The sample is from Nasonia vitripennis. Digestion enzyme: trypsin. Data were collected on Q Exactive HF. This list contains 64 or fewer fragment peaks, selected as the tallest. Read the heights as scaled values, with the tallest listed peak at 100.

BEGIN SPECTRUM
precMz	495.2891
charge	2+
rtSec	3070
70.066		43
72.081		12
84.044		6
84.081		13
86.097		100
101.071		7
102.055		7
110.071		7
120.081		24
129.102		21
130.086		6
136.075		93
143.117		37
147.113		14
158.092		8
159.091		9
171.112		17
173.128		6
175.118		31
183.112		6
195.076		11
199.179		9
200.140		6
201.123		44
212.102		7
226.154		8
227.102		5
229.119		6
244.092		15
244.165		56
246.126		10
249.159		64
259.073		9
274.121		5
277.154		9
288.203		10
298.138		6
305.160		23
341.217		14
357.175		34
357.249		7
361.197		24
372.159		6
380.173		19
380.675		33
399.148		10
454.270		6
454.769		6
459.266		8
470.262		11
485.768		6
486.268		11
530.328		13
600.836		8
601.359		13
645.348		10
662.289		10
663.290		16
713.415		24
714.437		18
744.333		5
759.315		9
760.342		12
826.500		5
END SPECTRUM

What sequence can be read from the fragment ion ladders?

The precursor m/z of 495.2891 at charge 2+ translates to a neutral mass of 988.564 Da.

y series | from C-terminus | start H2O + H+ (19.018):
y1 147.113: +128.095 = K
y2 244.165: +97.052 = P
y3 357.249: +113.084 = L/I
y(n) 713.415: +356.166 = a gap, not read here
y(n) 826.500: +113.085 = L/I
Step from the final y ion to the whole peptide (MH+): 163.07 = Y

These singly charged ions give only part of the sequence: YL[356.166 Da]LPK. L = Leu or Ile.

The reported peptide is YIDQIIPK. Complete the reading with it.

356.166 Da is DQI, whose residues add up to 356.170.
The peptide's calculated mass is 988.559 Da.

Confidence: 99%
Labelled peaks:
y1: 147.113
y2: 244.165
y3: 357.249
y6: 713.415
y7: 826.500
b2: 277.154
y1-H2O: 129.102
y1-NH3: 130.086
y2-H2O: 226.154
a2: 249.159
int IDQ: 357.175
int IDQI: 470.262
imm(P): 70.066
imm(Q-NH3): 84.044
imm(K-NH3): 84.081
imm(L/I): 86.097
imm(Q): 101.071
imm(Y): 136.075